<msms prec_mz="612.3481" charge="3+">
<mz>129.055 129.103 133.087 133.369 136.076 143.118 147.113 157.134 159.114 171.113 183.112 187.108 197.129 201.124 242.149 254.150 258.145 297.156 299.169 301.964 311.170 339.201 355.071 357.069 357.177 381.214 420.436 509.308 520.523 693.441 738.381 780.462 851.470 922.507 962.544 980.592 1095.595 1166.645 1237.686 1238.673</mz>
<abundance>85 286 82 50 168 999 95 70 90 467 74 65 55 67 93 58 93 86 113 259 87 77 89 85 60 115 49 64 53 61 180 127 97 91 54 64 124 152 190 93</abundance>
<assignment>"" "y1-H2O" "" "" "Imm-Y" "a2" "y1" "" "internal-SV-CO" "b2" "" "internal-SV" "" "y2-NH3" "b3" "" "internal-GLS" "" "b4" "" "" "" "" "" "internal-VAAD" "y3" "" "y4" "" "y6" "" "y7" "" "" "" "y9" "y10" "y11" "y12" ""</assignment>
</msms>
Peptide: GIAGLSVAADSLSAIKYAK
Confidence: 0.99
Mods: none | Molecular formula: C82H139N21O26 | Calculated monoisotopic mass: 1834.0200 Da | Mass error: +1.3 ppm | Share of listed intensity explained: 66% | Measured neutral mass: 1834.022 Da | Cleavage: one end was not made by the enzyme | Order taken from the database: G1-I2, L5-V7, S11-L12, A14-I15, Y17-A18

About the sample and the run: Proteins were cut into peptides with trypsin. Spectra from Q Exactive HF.